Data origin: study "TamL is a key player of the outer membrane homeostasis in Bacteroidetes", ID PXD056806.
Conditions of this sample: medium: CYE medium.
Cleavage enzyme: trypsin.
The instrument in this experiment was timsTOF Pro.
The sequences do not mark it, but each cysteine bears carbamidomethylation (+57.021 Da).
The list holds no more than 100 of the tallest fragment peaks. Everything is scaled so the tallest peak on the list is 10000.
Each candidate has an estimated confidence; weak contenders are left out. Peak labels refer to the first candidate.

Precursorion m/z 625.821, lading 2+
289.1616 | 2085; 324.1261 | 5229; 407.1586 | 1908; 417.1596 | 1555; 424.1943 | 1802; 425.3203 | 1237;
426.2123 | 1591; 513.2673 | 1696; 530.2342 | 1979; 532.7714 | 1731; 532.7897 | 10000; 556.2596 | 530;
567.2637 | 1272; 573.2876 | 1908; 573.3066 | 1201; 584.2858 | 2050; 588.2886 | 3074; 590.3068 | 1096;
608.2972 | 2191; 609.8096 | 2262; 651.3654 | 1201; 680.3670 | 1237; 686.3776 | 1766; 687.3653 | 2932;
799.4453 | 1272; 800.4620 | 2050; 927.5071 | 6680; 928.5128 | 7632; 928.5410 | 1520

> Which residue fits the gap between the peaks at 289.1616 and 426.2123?
Difference 137.0507, in line with histidine (H) (residue mass 137.0589).

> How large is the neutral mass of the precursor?
1249.627 Da = 2 × (m/z − 1.00728).

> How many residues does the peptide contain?
11 amino acid residues.

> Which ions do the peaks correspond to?
532.79 (y9 2+) | 928.51 (y8 M+1) | 927.51 (y8) | 324.13 (b3) | 289.16 (y2) | 573.29 (y4) | 686.38 (y5) | 426.21 (y3) | 799.45 (y6) | 556.26 (y4-NH3)

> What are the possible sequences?
1. GEHGALLFHNR	secure

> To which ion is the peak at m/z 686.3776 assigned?
The peak at m/z 686.3776 comes from y5, that is, the last 5 residues (LFHNR), charge 1+.

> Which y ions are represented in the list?
y2, y3, y4, y5, y6, y8 and y9.

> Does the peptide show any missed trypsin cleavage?
The peptide contains none.

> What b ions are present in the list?
b3.